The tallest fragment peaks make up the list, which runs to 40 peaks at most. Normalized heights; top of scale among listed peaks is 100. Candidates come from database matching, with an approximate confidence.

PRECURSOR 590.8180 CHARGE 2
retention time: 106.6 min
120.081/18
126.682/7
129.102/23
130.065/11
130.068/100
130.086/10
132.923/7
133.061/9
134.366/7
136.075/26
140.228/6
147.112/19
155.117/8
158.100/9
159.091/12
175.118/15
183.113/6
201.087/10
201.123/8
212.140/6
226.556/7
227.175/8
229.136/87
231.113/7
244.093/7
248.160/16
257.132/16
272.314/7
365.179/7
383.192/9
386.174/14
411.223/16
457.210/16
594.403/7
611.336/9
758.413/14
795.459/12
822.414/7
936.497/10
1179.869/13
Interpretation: (+26.02)-VMEALSLYTK
Est. probability: 90%
PTMs: an acetaldehyde adduct on the N-terminus; Calculated mass: 1179.6209 Da; Explained intensity: 44%; Backbone bonds with an ion: 7 of 9; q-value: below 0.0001
Assigned peaks: y1-H2O at 129.102, y1-NH3 at 130.086, immonium Y at 136.075, y1 at 147.112, a2 at 229.136, y2 at 248.160, b2 at 257.132, b3 at 386.174, y3 at 411.223, b4 at 457.210, y5 at 611.336, y7 at 795.459

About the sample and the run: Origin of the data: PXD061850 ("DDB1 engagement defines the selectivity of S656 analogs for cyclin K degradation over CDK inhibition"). Biological source: Homo sapiens. The proteins were cleaved with trypsin. The mass spectrometer used was Q Exactive HF, with HCD as the fragmentation method.